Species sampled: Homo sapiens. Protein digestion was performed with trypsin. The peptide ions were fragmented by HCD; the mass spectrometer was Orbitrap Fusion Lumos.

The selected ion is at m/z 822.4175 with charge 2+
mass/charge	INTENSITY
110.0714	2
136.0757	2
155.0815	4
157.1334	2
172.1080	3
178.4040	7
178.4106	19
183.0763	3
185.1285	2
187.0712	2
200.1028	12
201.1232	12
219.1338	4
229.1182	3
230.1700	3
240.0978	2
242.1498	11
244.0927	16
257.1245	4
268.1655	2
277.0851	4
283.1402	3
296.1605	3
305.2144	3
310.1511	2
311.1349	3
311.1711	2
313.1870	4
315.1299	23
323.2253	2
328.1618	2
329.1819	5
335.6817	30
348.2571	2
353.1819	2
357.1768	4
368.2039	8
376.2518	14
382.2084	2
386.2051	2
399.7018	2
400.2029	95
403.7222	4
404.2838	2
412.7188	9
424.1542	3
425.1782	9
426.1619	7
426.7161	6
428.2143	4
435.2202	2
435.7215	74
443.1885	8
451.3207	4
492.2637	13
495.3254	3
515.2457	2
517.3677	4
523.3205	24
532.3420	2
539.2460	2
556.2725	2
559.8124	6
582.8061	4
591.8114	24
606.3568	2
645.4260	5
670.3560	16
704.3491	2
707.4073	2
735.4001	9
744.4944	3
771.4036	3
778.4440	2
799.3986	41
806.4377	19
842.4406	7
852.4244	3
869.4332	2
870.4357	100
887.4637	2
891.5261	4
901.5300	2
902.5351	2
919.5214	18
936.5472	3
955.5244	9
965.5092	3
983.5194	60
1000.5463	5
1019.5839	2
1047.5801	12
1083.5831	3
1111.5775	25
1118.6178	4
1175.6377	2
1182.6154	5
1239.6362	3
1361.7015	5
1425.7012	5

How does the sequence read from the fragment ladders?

With m/z 822.4175 and charge 2+, the precursor has a neutral mass of 1642.820 Da.

Beginning at a proton (1.007), read the b ions from the N-terminus:
b1 376.2518: +375.2445 = A with the terminal +304.21
b2 523.3205: +147.0687 = F
b3 670.3560: +147.0355 = M(+15.99)
b4 799.3986: +129.0426 = E
b5 870.4357: +71.0371 = A
b6 983.5194: +113.0837 = L/I
b7 1111.5775: +128.0581 = Q
b8 1182.6154: +71.0379 = A
b9 1239.6362: +57.0208 = G
b 1425.7012: +186.0650 = a gap that could be W, or A + D, or E + G
MH+ less water exceeds the last b ion by 200.12, corresponding to a gap that could be L/I + S, or T + V

Result: (tmtpro)-AFM(ox)EALQAG(186.0650 Da)(200.12 Da), incomplete where a mass is shown. L stands for leucine or isoleucine, which have the same mass.

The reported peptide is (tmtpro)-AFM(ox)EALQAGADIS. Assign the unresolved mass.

Gap 186.0650 -> AD (186.064)
Gap 200.12 -> IS (200.116)
Whole peptide: calculated 1642.820 Da, measured 1642.820.

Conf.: 99%
What each peak is: 200.1028 [AGA internal], 201.1232 [y2-H2O], 219.1338 [y2], 244.0927 [GAD internal], 257.1245 [QAG internal], 305.2144 [whole tag], 313.1870 [ALQ internal], 315.1299 [AGAD internal], 328.1618 [QAGA internal], 348.2571 [a1], 357.1768 [GADI internal], 376.2518 [b1], 424.1542 [FM(ox)E internal], 495.3254 [a2], 515.2457 [y6-H2O], 523.3205 [b2], 606.3568 [b3-CH4SO], 670.3560 [b3], 735.4001 [b4-CH4SO], 771.4036 [a4], 799.3986 [b4], 806.4377 [b5-CH4SO], 842.4406 [a5], 852.4244 [b5-H2O], 870.4357 [b5], 919.5214 [b6-CH4SO], 955.5244 [a6], 965.5092 [b6-H2O], 983.5194 [b6], 1047.5801 [b7-CH4SO], 1083.5831 [a7], 1111.5775 [b7], 1118.6178 [b8-CH4SO], 1175.6377 [b9-CH4SO], 1182.6154 [b8], 1239.6362 [b9], 1361.7015 [b11-CH4SO], 1425.7012 [b11]